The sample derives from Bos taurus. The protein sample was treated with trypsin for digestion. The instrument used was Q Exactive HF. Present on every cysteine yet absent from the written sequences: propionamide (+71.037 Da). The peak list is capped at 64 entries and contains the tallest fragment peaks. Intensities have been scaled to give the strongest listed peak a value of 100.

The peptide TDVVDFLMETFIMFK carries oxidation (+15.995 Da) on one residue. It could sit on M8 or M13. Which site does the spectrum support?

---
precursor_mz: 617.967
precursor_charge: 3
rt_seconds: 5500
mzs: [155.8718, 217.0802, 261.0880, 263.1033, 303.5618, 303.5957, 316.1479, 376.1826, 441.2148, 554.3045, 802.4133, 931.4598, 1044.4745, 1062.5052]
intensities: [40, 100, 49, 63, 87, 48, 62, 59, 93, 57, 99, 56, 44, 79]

Fits M13, not M8: y3 at 441.2148, y4 at 554.3045 and y6 at 802.4133. TDVVDFLMETFIM[+15.9949]FK, with M13 as the site.

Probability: 99%
Fragment ions:
217.0802: b2
261.0880: internal ME
263.1033: internal DF
316.1479: b3
376.1826: internal DFL
441.2148: y3
554.3045: y4
802.4133: y6
931.4598: y7
1044.4745: y8-H2O
1062.5052: y8